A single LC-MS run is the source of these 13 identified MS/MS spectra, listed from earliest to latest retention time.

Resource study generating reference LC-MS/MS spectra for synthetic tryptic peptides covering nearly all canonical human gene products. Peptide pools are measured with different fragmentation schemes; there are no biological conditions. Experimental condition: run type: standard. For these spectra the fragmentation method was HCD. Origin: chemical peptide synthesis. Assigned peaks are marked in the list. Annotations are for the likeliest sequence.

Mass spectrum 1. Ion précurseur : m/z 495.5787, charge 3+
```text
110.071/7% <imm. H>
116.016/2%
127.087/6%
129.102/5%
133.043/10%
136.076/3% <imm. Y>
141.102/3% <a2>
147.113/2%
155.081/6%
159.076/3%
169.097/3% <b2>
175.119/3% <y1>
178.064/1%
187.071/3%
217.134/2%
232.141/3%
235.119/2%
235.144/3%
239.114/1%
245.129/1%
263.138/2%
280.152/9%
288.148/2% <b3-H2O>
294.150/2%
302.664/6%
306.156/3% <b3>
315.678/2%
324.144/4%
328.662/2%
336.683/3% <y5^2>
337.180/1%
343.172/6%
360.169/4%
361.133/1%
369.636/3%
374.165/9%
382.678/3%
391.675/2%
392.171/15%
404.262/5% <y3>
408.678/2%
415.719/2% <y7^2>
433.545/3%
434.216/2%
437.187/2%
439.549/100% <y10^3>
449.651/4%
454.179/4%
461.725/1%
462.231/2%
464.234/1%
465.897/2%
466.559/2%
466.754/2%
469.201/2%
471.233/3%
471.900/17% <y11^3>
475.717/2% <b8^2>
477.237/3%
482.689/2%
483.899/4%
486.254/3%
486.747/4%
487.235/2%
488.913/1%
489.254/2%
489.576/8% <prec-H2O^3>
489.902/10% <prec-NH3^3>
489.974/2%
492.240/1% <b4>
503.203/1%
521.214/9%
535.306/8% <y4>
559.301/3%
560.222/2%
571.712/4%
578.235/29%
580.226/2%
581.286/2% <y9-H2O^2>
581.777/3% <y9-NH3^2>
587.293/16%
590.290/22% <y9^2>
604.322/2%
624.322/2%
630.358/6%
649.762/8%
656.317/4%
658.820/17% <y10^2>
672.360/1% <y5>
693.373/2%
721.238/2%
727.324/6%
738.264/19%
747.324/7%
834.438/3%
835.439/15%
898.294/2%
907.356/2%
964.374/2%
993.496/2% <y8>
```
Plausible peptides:
1) APHWYASHMKTR [99%]
Error: -0.0 ppm
Matched intensity: 41%
Another precursor seems to contribute: GERPFC[Carbamidomethyl]C[Carbamidomethyl]GEC[Carbamidomethyl]GR/3 at m/z 495.53, with b2 187.071, y2 232.141, b3 343.172, y3 392.171, y4 521.214, y5 578.235, b5 587.293, y6 738.264, b6 747.324, y7 898.294, b7 907.356, b8 964.374

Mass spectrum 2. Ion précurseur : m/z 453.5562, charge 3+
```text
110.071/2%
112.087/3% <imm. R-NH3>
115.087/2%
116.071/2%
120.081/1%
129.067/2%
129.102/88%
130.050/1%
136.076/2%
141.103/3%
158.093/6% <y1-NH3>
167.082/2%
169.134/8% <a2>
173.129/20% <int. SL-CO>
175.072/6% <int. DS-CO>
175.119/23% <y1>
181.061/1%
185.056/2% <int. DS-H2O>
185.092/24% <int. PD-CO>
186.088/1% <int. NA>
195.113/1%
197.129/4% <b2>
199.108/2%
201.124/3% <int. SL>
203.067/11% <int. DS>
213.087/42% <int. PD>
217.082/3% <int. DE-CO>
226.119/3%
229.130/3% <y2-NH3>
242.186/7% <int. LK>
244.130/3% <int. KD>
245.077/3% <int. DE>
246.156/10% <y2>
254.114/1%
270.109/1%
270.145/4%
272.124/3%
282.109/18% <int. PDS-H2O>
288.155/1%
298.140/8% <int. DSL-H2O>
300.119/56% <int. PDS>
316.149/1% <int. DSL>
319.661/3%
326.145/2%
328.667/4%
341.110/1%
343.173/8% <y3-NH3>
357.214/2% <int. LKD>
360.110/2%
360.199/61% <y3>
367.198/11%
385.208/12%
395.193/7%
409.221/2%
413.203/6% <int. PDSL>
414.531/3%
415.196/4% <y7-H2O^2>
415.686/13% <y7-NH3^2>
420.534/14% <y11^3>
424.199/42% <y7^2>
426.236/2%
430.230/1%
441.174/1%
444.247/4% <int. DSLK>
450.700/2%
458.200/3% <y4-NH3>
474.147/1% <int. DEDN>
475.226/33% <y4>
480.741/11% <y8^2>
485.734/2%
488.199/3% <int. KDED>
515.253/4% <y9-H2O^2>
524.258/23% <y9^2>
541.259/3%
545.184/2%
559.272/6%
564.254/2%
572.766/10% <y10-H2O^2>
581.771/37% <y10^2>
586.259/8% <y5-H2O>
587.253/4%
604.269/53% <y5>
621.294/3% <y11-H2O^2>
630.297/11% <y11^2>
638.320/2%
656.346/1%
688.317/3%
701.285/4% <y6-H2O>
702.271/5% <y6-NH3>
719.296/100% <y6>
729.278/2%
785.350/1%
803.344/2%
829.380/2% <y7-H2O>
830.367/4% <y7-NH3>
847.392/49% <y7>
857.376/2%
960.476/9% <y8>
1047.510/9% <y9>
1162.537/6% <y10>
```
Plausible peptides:
1) VPDSLKDEDNAR [99%]
Error: -0.4 ppm
Matched intensity: 80%

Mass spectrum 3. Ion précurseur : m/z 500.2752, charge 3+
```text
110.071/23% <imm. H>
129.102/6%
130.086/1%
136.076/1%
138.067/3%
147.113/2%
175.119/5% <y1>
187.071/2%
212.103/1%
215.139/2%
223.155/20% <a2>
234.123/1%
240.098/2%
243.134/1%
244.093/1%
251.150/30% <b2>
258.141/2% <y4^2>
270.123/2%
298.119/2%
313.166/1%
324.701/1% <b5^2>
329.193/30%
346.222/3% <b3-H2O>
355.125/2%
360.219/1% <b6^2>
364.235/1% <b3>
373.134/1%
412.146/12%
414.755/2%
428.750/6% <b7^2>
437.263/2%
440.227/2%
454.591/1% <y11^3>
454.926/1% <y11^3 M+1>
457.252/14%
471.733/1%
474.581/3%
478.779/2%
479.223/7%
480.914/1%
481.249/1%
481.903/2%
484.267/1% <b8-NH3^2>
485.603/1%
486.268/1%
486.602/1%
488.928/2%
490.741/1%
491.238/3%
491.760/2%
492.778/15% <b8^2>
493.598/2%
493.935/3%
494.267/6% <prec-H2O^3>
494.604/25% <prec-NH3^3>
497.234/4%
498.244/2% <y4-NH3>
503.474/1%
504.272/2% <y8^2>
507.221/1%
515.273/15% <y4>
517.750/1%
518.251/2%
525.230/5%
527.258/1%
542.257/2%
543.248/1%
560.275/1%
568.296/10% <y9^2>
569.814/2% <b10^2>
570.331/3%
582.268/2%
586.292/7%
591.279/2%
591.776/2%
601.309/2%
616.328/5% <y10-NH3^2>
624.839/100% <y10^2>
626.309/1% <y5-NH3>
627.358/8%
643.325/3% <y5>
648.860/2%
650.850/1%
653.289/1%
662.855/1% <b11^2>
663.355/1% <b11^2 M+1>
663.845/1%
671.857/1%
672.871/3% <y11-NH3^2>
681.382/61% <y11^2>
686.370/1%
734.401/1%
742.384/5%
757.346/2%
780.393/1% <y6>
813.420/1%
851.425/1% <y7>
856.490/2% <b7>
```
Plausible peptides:
1) HLLQRAHQPGWR [99%]
Error: -1.9 ppm
Matched intensity: 65%

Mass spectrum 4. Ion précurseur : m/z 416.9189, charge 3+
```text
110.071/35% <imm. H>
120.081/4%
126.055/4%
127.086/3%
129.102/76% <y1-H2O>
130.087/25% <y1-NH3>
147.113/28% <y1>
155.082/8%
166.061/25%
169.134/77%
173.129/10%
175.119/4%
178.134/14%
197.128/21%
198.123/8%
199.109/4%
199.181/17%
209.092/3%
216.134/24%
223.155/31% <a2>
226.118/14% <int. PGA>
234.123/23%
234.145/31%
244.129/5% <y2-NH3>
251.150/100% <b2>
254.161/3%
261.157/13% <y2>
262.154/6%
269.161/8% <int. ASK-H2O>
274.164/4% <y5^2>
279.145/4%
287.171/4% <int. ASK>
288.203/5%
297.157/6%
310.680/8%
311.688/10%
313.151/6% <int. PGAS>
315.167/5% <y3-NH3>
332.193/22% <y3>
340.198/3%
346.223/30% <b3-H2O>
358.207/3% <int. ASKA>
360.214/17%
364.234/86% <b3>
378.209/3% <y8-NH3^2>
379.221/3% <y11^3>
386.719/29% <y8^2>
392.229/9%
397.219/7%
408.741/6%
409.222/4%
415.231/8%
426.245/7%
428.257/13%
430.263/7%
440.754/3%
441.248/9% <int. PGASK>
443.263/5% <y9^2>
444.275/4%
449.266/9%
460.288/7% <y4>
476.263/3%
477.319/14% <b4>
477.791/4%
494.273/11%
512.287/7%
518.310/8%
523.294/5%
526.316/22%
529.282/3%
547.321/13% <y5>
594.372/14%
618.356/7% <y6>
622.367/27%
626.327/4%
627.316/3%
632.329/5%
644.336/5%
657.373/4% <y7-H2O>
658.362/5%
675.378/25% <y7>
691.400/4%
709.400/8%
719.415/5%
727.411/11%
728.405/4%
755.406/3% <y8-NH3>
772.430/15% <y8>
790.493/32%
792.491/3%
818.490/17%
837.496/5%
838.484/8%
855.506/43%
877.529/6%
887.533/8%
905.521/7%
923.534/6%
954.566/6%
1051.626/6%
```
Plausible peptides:
1) LHLLPGASKANK [99%]
Error: -0.1 ppm
Matched intensity: 47%
Another precursor seems to contribute: VPPVPRTAPVSK/3 at m/z 416.59, with b2 197.128, y2 234.145, y4 430.263, b8 818.490, y8 855.506, y10 1051.626

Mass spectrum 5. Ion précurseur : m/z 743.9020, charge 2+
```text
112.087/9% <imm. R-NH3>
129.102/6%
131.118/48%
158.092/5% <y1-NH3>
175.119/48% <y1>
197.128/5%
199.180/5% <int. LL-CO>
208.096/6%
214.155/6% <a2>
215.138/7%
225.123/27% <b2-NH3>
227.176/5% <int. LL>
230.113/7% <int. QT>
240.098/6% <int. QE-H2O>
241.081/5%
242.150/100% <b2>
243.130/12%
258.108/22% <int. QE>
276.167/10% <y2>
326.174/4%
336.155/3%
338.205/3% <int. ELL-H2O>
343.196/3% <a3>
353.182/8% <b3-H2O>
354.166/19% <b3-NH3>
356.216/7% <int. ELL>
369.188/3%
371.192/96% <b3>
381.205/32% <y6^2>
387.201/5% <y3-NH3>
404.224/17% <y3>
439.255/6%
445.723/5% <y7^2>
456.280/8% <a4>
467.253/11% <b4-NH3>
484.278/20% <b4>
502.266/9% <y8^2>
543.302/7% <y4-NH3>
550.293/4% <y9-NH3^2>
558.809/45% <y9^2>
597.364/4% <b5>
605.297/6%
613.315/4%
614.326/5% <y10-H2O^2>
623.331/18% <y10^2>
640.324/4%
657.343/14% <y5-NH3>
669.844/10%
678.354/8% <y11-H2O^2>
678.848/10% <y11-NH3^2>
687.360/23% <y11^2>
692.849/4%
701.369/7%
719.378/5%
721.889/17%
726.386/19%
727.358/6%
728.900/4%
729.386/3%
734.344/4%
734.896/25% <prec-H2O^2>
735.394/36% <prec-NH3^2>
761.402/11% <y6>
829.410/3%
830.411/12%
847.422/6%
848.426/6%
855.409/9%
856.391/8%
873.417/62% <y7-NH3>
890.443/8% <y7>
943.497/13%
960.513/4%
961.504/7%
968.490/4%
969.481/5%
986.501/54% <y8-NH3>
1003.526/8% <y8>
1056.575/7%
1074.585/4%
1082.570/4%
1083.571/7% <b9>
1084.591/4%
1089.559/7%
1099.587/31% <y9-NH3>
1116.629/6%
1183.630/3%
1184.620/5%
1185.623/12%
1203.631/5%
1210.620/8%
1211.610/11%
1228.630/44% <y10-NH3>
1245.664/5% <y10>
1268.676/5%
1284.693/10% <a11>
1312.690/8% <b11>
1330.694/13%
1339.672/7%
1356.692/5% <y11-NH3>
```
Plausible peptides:
1) LQELLESNRQTR [99%]
Error: -0.3 ppm
Matched intensity: 71%

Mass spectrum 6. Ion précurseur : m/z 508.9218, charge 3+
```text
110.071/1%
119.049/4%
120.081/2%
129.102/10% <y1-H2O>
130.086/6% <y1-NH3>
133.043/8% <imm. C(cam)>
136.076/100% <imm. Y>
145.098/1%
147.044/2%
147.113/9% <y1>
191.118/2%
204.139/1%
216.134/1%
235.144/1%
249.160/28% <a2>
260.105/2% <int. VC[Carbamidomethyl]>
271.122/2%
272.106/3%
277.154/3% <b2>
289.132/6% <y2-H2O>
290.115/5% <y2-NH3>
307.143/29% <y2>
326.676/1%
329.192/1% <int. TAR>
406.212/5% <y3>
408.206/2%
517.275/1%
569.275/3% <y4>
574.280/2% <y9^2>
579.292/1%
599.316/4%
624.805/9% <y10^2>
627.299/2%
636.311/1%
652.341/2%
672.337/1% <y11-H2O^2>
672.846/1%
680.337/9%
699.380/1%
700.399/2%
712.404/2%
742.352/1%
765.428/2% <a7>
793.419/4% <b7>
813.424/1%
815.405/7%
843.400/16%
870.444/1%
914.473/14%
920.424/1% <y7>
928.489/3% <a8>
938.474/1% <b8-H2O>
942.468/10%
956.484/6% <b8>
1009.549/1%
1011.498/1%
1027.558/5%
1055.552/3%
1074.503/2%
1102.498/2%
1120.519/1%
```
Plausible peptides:
1) YLTARSTYYVC[Carbamidomethyl]K [99%]
Error: -0.4 ppm
Matched intensity: 68%

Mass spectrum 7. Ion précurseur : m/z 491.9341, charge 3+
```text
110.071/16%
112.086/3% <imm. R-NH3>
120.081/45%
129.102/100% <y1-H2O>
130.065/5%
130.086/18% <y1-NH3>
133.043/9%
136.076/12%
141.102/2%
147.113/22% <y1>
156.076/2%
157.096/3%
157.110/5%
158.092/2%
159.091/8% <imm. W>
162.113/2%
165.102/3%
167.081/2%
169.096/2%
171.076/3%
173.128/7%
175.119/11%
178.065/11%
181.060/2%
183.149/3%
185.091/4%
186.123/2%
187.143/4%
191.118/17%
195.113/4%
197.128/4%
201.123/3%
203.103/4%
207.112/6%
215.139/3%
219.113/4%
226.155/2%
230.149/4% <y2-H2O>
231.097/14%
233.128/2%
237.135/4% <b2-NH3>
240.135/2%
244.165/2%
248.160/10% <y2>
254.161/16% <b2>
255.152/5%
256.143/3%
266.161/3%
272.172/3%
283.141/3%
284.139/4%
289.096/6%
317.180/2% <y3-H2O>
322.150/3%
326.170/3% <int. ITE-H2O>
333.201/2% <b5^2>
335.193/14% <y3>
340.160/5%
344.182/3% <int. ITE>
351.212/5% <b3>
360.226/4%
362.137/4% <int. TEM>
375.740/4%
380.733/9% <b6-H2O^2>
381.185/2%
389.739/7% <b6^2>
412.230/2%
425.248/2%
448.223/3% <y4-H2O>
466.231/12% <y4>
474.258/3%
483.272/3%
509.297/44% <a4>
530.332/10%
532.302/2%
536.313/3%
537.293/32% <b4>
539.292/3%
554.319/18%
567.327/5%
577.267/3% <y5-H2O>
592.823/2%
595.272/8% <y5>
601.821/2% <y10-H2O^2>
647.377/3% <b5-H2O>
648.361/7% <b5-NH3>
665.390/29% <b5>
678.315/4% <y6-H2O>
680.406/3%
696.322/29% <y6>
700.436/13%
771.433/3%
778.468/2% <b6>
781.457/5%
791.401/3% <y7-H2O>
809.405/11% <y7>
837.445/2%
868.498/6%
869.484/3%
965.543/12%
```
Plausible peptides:
1) RPPWKITEMSTK [99%]
Error: -0.3 ppm
Matched intensity: 53%
Another precursor seems to contribute: AFC[Carbamidomethyl]QPSTLTRYK/3 at m/z 491.25, with b2 219.113, y4 567.327, y5 680.406, y6 781.457, y8 965.543

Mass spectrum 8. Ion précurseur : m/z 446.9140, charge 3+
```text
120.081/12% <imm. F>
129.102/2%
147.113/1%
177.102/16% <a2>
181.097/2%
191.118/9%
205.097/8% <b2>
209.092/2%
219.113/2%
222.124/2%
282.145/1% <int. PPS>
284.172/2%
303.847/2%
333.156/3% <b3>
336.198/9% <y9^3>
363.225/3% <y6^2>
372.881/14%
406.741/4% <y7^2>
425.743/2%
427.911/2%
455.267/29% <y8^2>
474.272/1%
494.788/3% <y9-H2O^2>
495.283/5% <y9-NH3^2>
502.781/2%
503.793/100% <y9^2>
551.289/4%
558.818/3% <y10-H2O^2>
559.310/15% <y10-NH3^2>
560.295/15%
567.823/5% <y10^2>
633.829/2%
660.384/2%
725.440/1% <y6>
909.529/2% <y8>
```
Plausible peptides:
1) GFQPPSPSLRPR [90%]
Error: -0.2 ppm
Matched intensity: 77%

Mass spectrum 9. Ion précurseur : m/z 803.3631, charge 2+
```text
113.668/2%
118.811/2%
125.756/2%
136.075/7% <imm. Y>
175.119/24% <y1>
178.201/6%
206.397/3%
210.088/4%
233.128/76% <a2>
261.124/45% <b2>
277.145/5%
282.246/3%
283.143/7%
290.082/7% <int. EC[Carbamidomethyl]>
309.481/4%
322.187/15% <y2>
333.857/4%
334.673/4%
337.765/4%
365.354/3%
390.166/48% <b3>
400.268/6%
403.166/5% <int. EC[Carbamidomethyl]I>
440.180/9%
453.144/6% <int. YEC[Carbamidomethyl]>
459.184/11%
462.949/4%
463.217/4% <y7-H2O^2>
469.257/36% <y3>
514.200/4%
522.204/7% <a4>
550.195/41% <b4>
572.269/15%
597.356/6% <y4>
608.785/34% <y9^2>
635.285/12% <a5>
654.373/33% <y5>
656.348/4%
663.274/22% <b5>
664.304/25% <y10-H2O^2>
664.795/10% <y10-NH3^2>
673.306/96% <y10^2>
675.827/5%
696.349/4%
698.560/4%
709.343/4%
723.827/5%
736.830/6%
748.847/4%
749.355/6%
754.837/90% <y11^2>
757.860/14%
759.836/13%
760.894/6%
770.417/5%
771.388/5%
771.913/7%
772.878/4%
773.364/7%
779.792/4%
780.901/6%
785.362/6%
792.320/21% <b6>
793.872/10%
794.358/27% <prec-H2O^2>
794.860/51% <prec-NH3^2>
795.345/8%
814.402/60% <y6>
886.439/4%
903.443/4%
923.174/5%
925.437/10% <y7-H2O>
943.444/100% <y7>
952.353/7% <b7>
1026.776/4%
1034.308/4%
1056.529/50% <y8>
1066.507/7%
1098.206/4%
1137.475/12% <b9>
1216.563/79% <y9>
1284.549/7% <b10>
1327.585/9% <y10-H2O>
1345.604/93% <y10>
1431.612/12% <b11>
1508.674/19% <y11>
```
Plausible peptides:
1) PYEC[Carbamidomethyl]IEC[Carbamidomethyl]GKFFR [99%]
Error: +0.0 ppm
Matched intensity: 82%

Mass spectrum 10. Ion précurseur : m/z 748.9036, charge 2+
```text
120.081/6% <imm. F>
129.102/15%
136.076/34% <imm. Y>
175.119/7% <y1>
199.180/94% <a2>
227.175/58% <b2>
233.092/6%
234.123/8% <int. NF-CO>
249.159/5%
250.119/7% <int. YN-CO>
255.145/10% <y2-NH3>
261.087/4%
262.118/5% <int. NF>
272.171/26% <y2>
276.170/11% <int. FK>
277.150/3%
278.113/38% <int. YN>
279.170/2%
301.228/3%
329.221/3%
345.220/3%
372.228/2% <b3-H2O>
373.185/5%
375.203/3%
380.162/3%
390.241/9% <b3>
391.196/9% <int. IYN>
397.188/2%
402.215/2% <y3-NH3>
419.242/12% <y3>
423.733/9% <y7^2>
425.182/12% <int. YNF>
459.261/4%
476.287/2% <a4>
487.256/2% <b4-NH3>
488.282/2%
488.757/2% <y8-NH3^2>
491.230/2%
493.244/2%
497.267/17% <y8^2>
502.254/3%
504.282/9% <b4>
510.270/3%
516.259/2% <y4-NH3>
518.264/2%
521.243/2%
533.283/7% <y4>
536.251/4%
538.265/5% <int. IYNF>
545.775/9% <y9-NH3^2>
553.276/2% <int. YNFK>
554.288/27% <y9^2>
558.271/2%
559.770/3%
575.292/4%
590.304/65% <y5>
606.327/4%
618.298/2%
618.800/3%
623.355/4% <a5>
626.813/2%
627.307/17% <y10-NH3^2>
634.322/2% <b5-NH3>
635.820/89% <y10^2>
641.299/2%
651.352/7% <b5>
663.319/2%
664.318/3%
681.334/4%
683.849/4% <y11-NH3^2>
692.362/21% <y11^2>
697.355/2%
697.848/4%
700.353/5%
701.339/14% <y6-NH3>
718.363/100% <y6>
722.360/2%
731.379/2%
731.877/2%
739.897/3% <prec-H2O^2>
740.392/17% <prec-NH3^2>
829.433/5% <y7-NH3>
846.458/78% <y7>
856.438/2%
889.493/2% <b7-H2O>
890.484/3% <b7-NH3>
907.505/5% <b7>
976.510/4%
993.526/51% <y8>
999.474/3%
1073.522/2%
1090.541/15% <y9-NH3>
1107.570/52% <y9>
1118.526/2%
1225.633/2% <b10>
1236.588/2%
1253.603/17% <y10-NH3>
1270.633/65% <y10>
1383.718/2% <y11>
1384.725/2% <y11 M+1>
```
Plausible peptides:
1) LIYNFKQGNFPR [99%]
Error: -0.6 ppm
Matched intensity: 88%

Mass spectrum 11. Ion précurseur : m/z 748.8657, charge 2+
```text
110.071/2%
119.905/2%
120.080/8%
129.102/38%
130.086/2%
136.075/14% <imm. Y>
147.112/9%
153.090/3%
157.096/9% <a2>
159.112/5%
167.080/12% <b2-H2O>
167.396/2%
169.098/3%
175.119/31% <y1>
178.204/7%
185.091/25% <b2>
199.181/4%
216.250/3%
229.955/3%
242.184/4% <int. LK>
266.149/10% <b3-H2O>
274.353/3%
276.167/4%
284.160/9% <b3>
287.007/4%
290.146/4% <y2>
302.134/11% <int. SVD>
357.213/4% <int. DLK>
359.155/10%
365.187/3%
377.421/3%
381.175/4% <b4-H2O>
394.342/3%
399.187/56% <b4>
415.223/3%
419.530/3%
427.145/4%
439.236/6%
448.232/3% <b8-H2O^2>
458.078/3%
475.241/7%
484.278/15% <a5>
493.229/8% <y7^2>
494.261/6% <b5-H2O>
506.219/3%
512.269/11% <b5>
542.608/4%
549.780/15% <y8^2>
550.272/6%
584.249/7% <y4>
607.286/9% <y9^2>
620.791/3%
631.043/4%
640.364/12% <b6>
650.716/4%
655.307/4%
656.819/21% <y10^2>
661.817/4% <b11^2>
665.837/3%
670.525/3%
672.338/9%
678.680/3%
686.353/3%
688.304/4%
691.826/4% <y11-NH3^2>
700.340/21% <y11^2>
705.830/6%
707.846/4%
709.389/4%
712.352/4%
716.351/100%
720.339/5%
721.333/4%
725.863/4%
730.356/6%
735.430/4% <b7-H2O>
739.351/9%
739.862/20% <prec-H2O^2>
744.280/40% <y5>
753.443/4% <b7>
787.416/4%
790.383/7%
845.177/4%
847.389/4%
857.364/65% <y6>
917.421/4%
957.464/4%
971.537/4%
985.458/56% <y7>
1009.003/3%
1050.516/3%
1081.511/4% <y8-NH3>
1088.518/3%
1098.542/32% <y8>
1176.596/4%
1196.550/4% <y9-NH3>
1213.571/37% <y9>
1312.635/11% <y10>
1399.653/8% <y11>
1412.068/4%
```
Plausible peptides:
1) PSVDLKIC[Carbamidomethyl]MYDR [99%]
Error: +0.4 ppm
Matched intensity: 61%

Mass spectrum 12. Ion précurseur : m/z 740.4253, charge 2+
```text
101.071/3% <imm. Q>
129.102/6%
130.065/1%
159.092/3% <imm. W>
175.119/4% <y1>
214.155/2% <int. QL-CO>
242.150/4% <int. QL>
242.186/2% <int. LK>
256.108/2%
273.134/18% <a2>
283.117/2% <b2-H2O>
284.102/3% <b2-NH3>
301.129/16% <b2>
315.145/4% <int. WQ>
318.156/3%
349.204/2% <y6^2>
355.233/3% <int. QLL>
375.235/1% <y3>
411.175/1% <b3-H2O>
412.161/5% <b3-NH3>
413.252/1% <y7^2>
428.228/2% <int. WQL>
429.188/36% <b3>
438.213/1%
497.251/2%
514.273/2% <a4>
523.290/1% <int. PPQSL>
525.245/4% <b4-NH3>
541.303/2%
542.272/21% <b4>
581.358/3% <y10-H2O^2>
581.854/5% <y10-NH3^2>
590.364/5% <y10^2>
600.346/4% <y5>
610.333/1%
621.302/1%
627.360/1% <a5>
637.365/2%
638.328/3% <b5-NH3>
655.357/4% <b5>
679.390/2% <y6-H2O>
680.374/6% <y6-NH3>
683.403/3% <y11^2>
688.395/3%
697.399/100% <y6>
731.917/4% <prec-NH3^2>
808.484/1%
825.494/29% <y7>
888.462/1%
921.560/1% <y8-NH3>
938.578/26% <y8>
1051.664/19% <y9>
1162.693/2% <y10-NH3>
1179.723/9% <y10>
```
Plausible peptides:
1) NWQLLKPPQSLR [99%]
Error: +0.2 ppm
Matched intensity: 93%

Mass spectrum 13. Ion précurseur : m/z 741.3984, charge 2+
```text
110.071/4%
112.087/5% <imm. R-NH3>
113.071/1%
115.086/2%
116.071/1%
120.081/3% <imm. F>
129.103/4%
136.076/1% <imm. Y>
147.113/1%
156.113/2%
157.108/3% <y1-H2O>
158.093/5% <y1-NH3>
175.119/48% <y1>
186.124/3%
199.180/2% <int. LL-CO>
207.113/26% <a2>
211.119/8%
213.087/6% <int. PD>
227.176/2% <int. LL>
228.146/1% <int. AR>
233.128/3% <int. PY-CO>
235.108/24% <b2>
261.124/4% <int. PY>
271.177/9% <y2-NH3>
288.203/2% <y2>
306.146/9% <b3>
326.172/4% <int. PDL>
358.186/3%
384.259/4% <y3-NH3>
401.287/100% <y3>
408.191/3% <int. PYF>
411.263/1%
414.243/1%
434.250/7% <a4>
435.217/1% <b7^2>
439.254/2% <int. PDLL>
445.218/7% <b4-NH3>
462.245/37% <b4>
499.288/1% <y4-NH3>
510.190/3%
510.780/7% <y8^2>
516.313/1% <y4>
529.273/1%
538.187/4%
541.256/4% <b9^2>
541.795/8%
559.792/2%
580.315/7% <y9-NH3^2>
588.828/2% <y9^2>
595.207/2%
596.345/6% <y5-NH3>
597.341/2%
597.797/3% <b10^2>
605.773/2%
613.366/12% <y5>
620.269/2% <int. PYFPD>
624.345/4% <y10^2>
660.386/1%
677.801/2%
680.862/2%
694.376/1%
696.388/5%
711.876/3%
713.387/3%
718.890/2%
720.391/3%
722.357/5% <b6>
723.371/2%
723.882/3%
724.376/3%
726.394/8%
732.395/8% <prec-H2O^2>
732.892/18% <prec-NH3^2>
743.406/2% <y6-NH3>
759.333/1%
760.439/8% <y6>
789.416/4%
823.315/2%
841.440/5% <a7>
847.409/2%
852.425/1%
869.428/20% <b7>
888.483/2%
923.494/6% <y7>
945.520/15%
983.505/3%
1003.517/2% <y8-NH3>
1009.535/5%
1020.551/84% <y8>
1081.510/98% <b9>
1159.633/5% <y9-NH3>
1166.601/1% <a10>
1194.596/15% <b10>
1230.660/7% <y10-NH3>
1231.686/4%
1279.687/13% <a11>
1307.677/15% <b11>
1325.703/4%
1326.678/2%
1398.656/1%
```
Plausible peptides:
1) SFARPYFPDLLR [99%]
Error: -0.3 ppm
Matched intensity: 83%